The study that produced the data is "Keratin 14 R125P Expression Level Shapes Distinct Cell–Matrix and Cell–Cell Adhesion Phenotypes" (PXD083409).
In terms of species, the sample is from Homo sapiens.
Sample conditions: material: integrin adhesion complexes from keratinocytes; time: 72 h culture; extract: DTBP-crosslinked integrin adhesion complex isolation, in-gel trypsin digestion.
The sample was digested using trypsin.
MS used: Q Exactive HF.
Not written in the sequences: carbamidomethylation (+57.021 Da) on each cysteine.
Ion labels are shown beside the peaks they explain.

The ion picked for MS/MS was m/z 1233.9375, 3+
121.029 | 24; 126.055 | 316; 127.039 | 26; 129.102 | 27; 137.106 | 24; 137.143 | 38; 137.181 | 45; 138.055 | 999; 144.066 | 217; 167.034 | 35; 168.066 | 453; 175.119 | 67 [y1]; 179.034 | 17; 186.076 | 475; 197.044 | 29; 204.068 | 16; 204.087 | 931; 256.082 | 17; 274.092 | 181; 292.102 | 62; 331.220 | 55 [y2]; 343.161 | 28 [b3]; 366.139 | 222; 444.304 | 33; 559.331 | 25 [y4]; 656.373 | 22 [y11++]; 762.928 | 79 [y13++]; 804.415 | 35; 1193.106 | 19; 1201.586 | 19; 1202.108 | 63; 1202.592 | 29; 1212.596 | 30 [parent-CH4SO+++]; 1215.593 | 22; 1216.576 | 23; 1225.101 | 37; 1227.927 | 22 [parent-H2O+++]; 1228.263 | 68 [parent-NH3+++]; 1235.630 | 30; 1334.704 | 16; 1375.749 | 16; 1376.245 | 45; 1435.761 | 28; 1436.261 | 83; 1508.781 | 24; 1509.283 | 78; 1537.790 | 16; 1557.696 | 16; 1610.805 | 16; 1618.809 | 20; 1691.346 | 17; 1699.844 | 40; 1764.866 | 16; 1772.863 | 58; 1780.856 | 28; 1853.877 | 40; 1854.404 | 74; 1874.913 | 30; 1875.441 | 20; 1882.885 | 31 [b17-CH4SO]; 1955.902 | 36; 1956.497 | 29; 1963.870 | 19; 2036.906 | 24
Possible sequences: {"VENVASSSGPM[Oxidation]RWWQSQNDVNPVSLQLDLDRR": "low"}
Measured neutral mass: 3698.791 Da